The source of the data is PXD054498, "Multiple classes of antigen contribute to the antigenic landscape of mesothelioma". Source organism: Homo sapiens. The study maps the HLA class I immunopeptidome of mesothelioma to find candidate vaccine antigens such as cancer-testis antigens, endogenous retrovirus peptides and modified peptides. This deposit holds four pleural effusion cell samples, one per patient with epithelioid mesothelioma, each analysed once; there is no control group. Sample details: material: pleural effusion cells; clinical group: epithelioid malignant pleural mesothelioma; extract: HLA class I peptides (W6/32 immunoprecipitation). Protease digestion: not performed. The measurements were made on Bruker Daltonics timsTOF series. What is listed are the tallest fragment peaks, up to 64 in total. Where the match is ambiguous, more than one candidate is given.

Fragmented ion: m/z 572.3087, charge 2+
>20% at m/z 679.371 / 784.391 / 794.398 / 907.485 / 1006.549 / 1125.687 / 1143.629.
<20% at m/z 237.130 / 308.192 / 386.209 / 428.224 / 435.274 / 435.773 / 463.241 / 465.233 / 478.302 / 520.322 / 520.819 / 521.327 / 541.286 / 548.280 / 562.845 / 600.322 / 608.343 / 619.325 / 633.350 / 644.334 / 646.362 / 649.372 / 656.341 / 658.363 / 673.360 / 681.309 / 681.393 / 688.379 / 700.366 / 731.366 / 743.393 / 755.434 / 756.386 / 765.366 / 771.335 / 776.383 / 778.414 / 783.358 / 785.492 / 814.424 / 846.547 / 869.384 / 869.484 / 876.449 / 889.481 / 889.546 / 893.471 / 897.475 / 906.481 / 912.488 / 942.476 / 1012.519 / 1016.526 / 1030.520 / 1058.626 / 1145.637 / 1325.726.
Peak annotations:
679.371: y5
794.398: y6
907.485: y7
1006.549: y8
237.130: b2
465.233: b4
897.475: b7
1012.519: b8
386.209: y3-NH3
776.383: y6-H2O
889.481: y7-H2O
869.484: a7
548.280: int DYIR
Possible sequences:
#1 HVIDYIRDL - 0.99
Formula: C52H82N14O15
Theoretical neutral mass: 1142.6084 Da
Precursor mass error: -4.9 ppm
Share of listed intensity explained: 45%
Backbone bonds with an ion: 6 of 8
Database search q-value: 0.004
Taxon: Homo sapiens
Order taken from the database: Y5-R7